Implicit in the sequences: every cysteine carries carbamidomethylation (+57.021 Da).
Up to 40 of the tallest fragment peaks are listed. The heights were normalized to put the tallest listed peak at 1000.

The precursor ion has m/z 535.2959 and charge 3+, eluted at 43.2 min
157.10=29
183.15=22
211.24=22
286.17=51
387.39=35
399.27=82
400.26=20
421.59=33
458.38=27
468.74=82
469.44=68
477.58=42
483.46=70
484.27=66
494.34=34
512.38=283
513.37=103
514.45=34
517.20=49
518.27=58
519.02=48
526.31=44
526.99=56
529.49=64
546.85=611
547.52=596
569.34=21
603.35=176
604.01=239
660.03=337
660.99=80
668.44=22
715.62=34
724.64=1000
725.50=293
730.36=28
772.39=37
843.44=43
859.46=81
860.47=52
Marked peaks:
b3+ 286.17
y6++ 387.39
b4+ 399.27
b4+ isotope 400.26
y7++ 468.74
b5-H2O+ 494.34
b5+ 512.38
b5+ isotope 513.37
y8++ 518.27
precursor-H2O+++ 529.49
y9++ 546.85
b6+ 569.34
y10++ 603.35
y11++ 660.03
b7+ 668.44
y12++ 724.64
Best candidate: GVELLGVYERELAR (fairly high)
Modified residues: none
Formula: C71H118N20O22
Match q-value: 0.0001
Observed mass: 1602.866 Da

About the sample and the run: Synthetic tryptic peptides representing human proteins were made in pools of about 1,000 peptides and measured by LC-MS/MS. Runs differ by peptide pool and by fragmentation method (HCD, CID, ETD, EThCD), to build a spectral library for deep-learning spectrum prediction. The sample: run type: standard; material: synthetic tryptic peptide pool. The measurements used Orbitrap Fusion ETD as the mass spectrometer and CID for fragmentation. MS2 resolution: low (0.5 m/z tolerance). Source: synthetic peptides.